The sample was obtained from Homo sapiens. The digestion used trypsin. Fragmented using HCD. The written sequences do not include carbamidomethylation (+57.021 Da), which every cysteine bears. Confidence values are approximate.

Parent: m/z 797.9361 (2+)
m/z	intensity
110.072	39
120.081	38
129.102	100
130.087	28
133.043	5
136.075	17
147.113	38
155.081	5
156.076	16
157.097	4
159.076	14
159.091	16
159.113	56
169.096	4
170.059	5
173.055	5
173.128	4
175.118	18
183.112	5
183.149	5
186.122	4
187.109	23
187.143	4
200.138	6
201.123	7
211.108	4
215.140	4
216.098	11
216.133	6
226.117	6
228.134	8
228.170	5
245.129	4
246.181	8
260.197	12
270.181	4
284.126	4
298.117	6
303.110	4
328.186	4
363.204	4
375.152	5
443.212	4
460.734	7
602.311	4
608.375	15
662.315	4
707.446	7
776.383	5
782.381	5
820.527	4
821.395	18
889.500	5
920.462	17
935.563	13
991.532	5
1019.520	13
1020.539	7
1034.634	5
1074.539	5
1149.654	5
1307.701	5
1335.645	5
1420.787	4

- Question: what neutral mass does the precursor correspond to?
  Result 1593.858 Da; calc: (m/z − 1.00728) × 2.

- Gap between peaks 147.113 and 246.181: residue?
  The separation is 99.068, consistent with valine (V) at residue mass 99.068.

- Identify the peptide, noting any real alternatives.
  SVTGTDVDIVFSKVK
P(correct): 99%
Competing matches: none close

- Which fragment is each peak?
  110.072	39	n/a
120.081	38	imm F
129.102	100	y1-H2O
130.087	28	y1-NH3
133.043	5	n/a
136.075	17	n/a
147.113	38	y1
155.081	5	n/a
156.076	16	n/a
157.097	4	n/a
159.076	14	n/a
159.091	16	n/a
159.113	56	a2
169.096	4	b2-H2O
170.059	5	n/a
173.055	5	n/a
173.128	4	n/a
175.118	18	n/a
183.112	5	n/a
183.149	5	n/a
186.122	4	n/a
187.109	23	b2
187.143	4	n/a
200.138	6	n/a
201.123	7	n/a
211.108	4	n/a
215.140	4	n/a
216.098	11	n/a
216.133	6	n/a
226.117	6	n/a
228.134	8	n/a
228.170	5	y2-H2O
245.129	4	n/a
246.181	8	y2
260.197	12	n/a
270.181	4	n/a
284.126	4	n/a
298.117	6	n/a
303.110	4	n/a
328.186	4	internal VDI
363.204	4	internal FSK
375.152	5	internal TGTD
443.212	4	internal DVDI
460.734	7	n/a
602.311	4	n/a
608.375	15	y5
662.315	4	n/a
707.446	7	y6
776.383	5	n/a
782.381	5	n/a
820.527	4	y7
821.395	18	n/a
889.500	5	n/a
920.462	17	n/a
935.563	13	y8
991.532	5	n/a
1019.520	13	n/a
1020.539	7	n/a
1034.634	5	y9
1074.539	5	n/a
1149.654	5	y10
1307.701	5	y12
1335.645	5	n/a
1420.787	4	n/a

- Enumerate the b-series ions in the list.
  b2.

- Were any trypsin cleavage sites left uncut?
  Count: 1. Location: after K13.

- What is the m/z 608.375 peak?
  m/z 608.375 represents y5, namely the last 5 residues (FSKVK), charge 1+.

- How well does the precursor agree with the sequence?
  Error in ppm: -2.3 (calculated m/z 797.9380).